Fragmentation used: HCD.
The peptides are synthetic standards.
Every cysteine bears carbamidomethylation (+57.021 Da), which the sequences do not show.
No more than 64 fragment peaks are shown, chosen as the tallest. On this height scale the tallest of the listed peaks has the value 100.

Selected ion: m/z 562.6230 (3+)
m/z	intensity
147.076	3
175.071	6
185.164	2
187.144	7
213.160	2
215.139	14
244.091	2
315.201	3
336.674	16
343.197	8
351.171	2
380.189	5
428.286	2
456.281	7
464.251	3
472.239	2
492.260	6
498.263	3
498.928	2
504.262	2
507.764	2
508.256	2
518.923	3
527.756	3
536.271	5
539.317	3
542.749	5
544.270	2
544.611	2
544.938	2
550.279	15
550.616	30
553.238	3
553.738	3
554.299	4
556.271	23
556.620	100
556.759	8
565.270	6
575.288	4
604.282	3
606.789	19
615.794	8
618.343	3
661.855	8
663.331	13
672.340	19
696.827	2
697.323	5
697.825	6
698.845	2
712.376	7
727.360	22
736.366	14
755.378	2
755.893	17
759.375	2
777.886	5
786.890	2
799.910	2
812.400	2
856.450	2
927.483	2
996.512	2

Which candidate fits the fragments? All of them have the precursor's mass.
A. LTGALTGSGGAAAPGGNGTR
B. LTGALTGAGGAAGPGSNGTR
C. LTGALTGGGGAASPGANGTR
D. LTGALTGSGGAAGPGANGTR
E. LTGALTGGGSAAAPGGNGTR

Final answer: C, LTGALTGGGGAASPGANGTR. Matched b and y ion counts: 9 for A, 8 for B, 14 for C, 10 for D and 10 for E.

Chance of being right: 0.99
Identified fragments:
* 556.620 = precursor-H2O+++
* 727.360 = y18-H2O++
* 606.789 = y15-H2O++
* 672.340 = y7
* 336.674 = y7++
* 215.139 = b2
* 736.366 = y18++
* 663.331 = y16-H2O++
* 615.794 = y15++
* 343.197 = b4
* 556.759 = y14-NH3++
* 456.281 = b5
* 187.144 = a2
* 565.270 = y14++
* 380.189 = y8++
* 777.886 = y19-H2O++
* 575.288 = y6
* 539.317 = b6-H2O
* 527.756 = y13-H2O++
* 315.201 = a4
* 472.239 = y17+++
* 927.483 = b12
* 812.400 = y9-H2O
* 786.890 = y19++
* 759.375 = y8
* 856.450 = b11
* 428.286 = a5
* 698.845 = y17-H2O++
* 996.512 = b13-H2O